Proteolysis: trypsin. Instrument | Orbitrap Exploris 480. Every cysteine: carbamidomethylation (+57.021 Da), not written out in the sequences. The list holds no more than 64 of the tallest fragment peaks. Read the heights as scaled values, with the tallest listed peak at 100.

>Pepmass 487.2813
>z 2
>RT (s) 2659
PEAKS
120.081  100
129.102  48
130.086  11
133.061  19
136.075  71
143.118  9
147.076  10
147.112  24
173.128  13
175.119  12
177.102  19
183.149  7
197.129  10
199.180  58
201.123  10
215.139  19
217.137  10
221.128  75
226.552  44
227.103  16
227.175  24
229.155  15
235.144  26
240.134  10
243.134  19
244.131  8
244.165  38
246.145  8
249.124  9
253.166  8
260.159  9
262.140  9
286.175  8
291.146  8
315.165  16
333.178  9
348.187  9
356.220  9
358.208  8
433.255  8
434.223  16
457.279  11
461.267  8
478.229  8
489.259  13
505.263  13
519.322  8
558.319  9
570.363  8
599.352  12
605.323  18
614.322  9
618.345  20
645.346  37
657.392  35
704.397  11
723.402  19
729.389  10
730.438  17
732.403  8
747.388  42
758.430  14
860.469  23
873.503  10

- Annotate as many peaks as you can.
  129.102 y1-H2O; 130.086 y1-NH3; 147.112 y1; 199.180 a2; 227.175 b2; 244.131 y2-H2O; 262.140 y2; 286.175 internal LAT; 315.165 y3-H2O; 333.178 y3; 356.220 b3; 434.223 y4; 505.263 y5; 618.345 y6; 729.389 y7-H2O; 747.388 y7; 860.469 y8

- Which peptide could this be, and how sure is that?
  ILELATADK - 99%
Probably mixed in: GGGFSIVNPK, 2+, precursor 488.27. Ions: 244.165 y2; 358.208 y3; 457.279 y4; 570.363 y5; 657.392 y6